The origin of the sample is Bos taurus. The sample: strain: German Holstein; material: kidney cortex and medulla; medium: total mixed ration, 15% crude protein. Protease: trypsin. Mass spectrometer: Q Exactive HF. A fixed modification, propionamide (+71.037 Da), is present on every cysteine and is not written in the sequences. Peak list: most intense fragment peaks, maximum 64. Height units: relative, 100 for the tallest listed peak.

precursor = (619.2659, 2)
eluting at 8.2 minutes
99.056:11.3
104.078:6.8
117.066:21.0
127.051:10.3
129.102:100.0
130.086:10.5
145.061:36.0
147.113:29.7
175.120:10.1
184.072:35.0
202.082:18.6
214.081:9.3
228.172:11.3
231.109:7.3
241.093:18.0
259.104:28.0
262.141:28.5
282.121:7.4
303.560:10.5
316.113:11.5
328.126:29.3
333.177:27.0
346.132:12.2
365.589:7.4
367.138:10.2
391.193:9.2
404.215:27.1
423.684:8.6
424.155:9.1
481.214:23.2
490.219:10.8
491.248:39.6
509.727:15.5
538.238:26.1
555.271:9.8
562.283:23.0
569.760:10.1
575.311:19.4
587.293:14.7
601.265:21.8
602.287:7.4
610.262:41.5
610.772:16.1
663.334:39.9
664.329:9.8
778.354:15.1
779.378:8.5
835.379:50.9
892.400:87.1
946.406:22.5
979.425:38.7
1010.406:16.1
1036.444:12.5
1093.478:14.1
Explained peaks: y1+ 147.113, y2+ 262.141, y3+ 333.177, y4+ 404.215, y5+ 491.248, y6+ 562.283, y7+ 663.334, y8+ 778.354, y9+ 835.379, y10+ 892.400, y11+ 979.425, y11++ 490.219, y12+ 1036.444, y13+ 1093.478, b2+ 145.061, b3+ 202.082, b4+ 259.104, b5+ 346.132, y1-H2O+ 129.102, y1-NH3+ 130.086, y11-H2O++ 481.214, y12-H2O++ 509.727, y13-H2O++ 538.238, b2-H2O+ 127.051, b3-H2O+ 184.072, b4-H2O+ 241.093, b5-H2O+ 328.126, a2+ 117.066, a4+ 231.109, prec-H2O++ 610.262
Peptide matches: {"GSGGSGGDTASAADK": "99%"}
Modified residues: none
Calculated monoisotopic mass: 1236.5218 Da
Error: -3.7 ppm
Share of listed intensity explained: 76%
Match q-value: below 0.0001
Precursor neutral mass: 1236.517 Da
Order not fixed by the main ion series: G1-S2